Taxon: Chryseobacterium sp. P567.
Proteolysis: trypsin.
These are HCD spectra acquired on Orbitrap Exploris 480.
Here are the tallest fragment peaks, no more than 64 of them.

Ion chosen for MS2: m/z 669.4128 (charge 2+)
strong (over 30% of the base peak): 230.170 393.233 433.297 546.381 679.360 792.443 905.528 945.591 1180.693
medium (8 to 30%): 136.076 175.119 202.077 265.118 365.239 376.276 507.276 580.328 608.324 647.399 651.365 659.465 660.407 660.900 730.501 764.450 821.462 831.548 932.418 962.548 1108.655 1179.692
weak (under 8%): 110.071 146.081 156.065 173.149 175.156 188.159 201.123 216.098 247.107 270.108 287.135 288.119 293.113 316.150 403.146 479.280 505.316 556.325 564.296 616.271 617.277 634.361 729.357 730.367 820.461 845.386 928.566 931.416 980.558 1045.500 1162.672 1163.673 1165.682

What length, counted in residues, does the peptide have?
8 residues.

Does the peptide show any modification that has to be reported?
Yes, it is modified: a TMT 6/10/11-plex tag on the N-terminus and a TMT 6/10/11-plex tag on K8.

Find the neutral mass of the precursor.
It is 1336.811 Da, since (m/z − 1.00728) × 2 gives that value.

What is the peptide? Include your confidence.
(+229.16)-YNTAIIGK(+229.16) (confidence 0.99)

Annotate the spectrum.
230.170  intact tag
679.360  b4+
792.443  b5+
433.297  y2+
546.381  y3+
905.528  b6+
945.591  y7+
393.233  b1+
659.465  y4+
660.900  p-NH3++
608.324  b3+
730.501  y5+
376.276  y1+
507.276  b2+
365.239  a1+
831.548  y6+
136.076  imm(Y)
660.407  p-H2O++
580.328  a3+
962.548  b7+
651.365  a4+
764.450  a5+
479.280  a2+
216.098  int. NT
287.135  int. NTA
928.566  y7-NH3+

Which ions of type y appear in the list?
y1, y2, y3, y4, y5, y6 and y7.

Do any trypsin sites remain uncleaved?
Missed sites: 0.

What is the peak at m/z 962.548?
m/z 962.548 is labelled b7+, which refers to the first 7 residues (YNTAIIG), charge 1+.